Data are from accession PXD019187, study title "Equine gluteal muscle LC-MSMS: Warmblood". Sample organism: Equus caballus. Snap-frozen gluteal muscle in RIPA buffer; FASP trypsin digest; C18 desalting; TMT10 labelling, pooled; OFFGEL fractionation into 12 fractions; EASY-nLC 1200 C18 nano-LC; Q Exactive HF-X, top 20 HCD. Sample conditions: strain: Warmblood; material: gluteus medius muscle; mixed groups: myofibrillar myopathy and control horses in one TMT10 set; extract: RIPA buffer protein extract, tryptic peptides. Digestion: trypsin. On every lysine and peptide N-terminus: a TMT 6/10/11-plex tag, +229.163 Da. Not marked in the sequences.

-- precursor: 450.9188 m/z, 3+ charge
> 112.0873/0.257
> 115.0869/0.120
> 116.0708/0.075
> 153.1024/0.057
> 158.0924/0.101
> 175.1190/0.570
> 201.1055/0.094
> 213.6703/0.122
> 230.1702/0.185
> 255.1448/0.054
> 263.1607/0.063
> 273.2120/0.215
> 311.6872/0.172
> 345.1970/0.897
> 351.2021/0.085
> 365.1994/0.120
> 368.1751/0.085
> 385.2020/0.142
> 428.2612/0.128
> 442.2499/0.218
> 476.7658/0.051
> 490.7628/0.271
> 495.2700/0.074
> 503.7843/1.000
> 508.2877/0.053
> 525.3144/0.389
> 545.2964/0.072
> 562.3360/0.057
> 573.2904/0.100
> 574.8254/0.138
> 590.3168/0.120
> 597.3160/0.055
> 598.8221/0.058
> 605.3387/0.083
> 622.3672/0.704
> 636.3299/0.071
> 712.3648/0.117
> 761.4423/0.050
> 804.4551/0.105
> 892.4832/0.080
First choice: DPMRPPGPVR
How sure: near certain
Modified residues: only the fixed ones; Cleavages seen: 8 of 9
Fragment annotation:
imm R-NH3: 112.0873
y1-NH3: 158.0924
y1: 175.1190
cleaved tag: 230.1702
y5++: 263.1607
y6++: 311.6872
b1: 345.1970
internal PGPV: 351.2021
b4++: 365.1994
internal PMR: 385.2020
y4: 428.2612
b2: 442.2499
b7++: 490.7628
y9-NH3++: 495.2700
y9++: 503.7843
y5-NH3: 508.2877
y5: 525.3144
a3: 545.2964
b3: 573.2904
y6-NH3: 605.3387
y6: 622.3672
internal PMRPPG: 636.3299
b4-NH3: 712.3648
y7-NH3: 761.4423
y8-NH3: 892.4832